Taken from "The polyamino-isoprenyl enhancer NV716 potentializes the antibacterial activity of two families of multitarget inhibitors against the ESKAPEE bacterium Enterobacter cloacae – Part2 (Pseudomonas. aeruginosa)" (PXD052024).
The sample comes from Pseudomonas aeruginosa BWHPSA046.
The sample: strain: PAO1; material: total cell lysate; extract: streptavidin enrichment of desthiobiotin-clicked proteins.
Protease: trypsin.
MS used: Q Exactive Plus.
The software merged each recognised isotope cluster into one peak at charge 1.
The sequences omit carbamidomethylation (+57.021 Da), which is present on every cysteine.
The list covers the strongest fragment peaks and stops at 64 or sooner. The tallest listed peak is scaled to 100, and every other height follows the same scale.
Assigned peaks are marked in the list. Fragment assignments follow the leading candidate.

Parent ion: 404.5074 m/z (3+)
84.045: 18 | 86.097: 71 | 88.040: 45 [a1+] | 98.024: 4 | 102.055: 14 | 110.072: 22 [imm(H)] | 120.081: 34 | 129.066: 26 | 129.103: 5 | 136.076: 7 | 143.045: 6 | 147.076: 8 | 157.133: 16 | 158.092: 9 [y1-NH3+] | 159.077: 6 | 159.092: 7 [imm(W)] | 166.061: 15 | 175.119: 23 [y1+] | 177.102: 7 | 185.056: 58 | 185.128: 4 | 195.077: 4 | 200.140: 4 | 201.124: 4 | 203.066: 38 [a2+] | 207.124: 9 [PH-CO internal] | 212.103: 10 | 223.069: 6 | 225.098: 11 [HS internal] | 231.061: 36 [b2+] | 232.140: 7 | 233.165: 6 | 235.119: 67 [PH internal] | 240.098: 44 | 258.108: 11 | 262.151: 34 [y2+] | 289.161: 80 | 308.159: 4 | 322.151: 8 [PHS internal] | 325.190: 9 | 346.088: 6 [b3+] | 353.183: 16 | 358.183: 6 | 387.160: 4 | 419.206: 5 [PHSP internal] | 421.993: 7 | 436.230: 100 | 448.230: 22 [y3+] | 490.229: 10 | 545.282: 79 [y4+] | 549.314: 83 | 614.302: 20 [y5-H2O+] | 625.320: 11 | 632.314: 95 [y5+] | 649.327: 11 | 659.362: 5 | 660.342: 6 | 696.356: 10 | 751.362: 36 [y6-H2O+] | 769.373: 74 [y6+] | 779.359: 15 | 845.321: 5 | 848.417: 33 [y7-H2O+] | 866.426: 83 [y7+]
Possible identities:
* DDDPHSPWSR (99%)
Modifications: none; Formula: C51H70N16O19; Calculated mass: 1210.5003 Da; Mass error: +0.0 ppm; Explained intensity: 49%; Neutral mass: 1210.500 Da; Stretches of unproven order: none